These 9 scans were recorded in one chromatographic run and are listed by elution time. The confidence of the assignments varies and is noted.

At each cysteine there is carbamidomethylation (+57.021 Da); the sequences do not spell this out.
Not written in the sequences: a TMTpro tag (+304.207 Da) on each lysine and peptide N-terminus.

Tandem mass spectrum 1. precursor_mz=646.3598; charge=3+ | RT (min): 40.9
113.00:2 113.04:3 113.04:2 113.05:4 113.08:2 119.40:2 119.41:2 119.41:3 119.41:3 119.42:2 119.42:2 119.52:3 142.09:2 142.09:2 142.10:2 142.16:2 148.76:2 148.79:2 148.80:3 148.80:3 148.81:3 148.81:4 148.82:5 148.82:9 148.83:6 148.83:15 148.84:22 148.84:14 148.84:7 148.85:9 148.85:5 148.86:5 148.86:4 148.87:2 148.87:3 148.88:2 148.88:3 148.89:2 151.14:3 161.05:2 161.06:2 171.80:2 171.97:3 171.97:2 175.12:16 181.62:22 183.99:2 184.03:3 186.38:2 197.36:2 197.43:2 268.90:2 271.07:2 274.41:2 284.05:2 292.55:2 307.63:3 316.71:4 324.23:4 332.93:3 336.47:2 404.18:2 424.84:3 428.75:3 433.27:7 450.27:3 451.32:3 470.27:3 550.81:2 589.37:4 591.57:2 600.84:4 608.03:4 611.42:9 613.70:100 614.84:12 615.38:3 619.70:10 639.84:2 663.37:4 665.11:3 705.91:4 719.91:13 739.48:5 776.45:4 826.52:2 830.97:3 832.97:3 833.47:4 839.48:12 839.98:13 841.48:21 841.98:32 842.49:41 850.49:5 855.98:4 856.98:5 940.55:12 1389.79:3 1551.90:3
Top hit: QLS[+79.9663]QRGGSGAPILLR, probability 0.99
Monoisotopic mass: 1936.0580 Da; Share of listed intensity explained: 31%
Annotated peaks:
- 175.12: y_1
- 324.23: internal PIL
- 433.27: b_1
- 450.27: b_5-H3PO4 2+
- 550.81: b_8-H3PO4 2+
- 611.42: y_5
- 613.70: p-H3PO4 3+
- 614.84: b_10-H3PO4 2+
- 615.38: b_3-H3PO4
- 663.37: b_11-H3PO4 2+
- 719.91: b_12-H3PO4 2+
- 739.48: y_7
- 776.45: b_13-H3PO4 2+
- 826.52: y_8
- 940.55: y_10
- 1551.90: b_13-H3PO4

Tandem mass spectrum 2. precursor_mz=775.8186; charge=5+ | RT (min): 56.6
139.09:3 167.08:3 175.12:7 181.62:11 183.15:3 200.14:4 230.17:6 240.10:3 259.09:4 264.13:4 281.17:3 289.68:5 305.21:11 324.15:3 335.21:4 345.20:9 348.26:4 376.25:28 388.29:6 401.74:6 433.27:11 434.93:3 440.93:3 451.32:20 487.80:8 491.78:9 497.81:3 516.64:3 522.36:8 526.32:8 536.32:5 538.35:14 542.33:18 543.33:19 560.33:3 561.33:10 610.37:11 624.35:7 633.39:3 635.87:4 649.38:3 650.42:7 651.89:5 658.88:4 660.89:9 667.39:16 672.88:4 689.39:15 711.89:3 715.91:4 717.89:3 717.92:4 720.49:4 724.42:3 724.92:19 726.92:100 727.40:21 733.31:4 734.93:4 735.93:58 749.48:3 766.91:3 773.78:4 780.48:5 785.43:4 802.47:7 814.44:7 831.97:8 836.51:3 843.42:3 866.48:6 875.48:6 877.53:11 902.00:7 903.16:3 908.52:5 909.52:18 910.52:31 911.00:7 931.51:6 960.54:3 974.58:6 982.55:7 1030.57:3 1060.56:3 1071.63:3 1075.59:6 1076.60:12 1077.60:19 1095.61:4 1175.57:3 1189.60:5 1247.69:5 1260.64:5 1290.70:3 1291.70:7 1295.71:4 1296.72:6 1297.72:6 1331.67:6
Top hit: QQQLES[+79.9663]EQFLFFEDQLKKQELAR, probability 0.70
Annotated peaks:
- 175.12: y_1
- 305.21: cleaved tag
- 433.27: b_1
- 561.33: b_2
- 689.39: b_3
- 802.47: b_4
- 931.51: b_5
- 974.58: y_11-H2O 2+

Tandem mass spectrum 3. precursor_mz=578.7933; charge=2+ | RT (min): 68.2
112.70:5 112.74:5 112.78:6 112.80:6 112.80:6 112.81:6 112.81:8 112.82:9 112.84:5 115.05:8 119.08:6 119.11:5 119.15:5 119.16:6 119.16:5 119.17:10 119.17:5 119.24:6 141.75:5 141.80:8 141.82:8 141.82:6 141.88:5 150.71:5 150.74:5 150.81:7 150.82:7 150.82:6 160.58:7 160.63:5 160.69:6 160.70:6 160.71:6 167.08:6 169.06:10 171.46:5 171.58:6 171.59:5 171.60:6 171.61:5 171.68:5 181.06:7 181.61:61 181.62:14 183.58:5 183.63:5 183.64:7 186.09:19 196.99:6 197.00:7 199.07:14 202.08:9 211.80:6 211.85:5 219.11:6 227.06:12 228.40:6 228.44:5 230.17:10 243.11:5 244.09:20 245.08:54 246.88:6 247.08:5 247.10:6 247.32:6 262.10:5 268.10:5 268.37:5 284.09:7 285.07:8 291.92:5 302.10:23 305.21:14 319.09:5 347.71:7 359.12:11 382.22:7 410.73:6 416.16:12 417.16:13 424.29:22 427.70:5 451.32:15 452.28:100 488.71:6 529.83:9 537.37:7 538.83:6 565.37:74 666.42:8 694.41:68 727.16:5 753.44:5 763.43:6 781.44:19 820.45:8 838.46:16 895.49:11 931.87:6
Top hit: no reliable match

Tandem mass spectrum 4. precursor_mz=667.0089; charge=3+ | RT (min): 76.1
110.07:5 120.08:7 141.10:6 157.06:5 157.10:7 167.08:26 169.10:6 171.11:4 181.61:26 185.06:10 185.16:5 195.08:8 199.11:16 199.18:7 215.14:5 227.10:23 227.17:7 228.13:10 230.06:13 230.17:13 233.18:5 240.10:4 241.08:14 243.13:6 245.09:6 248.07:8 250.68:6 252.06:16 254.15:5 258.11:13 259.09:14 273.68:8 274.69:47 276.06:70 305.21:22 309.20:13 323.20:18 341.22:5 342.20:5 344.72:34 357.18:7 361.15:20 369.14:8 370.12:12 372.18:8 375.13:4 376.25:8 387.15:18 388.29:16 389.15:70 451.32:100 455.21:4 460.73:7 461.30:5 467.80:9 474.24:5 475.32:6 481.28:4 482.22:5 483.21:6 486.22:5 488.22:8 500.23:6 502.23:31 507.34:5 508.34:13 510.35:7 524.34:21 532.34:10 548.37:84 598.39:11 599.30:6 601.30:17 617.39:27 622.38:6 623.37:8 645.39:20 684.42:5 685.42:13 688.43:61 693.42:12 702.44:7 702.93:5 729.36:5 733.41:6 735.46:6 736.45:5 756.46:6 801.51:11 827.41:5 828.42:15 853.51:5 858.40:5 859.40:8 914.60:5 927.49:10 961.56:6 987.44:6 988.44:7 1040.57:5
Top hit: unassigned

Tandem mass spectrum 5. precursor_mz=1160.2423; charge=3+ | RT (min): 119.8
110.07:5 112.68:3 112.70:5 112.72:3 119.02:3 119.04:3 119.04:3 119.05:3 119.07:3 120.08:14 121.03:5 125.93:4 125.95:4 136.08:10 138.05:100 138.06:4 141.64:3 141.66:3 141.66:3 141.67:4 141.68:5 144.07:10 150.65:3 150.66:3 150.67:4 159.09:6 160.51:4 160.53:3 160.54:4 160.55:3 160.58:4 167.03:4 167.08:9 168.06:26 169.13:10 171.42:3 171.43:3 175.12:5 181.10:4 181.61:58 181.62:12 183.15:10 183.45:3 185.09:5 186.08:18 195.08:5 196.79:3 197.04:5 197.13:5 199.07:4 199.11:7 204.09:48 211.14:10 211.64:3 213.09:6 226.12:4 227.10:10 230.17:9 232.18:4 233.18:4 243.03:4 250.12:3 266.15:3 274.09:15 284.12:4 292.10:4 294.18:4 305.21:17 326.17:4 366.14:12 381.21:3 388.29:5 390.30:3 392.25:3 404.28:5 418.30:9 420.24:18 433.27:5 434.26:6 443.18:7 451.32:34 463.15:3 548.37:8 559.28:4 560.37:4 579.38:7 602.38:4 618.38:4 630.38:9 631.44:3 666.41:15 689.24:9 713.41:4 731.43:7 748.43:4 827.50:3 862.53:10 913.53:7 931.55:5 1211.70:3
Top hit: unknown

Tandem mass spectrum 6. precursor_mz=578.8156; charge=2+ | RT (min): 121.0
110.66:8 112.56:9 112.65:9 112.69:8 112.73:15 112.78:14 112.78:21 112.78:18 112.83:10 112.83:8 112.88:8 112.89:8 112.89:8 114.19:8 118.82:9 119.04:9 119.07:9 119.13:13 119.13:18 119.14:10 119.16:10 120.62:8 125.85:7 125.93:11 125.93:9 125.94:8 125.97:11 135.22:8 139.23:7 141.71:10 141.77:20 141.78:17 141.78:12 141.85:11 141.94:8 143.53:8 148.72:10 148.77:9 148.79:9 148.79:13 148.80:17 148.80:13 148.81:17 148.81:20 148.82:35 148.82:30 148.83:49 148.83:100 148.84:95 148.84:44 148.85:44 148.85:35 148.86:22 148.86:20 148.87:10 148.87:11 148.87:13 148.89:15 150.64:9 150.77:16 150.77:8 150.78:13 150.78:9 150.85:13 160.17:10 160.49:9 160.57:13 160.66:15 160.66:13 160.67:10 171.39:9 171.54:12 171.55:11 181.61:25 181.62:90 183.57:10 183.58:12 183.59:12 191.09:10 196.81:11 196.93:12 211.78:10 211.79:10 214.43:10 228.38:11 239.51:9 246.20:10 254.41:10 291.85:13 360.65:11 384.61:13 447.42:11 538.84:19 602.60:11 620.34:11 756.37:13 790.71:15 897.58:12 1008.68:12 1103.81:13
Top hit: none found

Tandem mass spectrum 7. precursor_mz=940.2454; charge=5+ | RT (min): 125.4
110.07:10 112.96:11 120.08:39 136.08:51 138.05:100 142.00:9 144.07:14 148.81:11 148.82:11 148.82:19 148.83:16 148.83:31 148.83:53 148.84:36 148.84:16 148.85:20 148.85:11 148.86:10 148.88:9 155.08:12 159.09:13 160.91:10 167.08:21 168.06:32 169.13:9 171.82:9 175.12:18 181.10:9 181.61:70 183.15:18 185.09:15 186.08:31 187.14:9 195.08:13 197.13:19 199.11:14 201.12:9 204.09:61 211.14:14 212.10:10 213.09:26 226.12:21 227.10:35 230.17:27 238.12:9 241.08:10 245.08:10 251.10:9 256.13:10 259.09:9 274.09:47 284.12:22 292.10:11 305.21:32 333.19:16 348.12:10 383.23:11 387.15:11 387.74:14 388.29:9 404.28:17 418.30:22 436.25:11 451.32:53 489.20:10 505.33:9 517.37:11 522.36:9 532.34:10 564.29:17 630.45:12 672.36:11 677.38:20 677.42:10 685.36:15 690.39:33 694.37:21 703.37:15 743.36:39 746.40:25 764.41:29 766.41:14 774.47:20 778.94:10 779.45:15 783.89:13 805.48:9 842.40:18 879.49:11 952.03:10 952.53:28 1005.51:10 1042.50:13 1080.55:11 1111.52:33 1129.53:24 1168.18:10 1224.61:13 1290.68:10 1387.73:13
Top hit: no reliable match

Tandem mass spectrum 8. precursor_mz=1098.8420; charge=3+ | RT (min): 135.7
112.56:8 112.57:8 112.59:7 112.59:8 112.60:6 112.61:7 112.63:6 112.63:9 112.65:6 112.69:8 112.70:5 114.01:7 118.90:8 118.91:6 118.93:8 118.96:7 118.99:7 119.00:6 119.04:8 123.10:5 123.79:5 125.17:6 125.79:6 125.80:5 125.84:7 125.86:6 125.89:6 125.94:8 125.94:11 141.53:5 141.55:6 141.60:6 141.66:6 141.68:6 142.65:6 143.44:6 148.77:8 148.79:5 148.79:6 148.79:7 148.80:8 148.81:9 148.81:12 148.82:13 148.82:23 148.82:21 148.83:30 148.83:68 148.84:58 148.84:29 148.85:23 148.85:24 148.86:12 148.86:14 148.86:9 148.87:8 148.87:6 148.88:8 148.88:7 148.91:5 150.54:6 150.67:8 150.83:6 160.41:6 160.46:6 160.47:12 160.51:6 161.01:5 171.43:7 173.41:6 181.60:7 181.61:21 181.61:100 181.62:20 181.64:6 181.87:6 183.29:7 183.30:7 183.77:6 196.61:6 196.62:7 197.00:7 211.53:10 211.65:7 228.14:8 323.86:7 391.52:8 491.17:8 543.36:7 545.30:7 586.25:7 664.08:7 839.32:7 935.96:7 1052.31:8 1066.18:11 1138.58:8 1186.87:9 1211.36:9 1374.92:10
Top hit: none found

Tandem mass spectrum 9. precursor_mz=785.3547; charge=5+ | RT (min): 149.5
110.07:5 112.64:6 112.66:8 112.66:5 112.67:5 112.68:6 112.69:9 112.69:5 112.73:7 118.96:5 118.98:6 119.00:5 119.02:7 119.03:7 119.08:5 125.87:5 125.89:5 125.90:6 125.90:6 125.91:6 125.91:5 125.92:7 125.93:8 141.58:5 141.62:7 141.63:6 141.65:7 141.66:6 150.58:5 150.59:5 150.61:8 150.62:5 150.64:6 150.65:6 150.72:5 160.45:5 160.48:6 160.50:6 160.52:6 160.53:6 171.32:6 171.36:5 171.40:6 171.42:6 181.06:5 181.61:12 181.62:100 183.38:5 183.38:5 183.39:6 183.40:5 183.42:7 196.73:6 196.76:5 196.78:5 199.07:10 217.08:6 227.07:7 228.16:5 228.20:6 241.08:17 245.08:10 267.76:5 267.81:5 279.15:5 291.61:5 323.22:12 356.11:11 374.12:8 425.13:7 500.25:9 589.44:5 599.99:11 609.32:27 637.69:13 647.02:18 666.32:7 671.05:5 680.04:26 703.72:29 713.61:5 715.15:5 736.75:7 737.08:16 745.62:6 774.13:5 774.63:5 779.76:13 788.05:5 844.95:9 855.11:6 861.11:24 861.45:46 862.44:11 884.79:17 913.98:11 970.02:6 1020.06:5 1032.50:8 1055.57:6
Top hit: none found

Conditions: The specimen is from Homo sapiens. Recorded for this sample: strain: RPE1; material: cells; tmt mix: wild type and Cdh1 mutant, barasertib and untreated. Protease used: trypsin. Instrument used: Orbitrap Eclipse. Fragmentation used: HCD.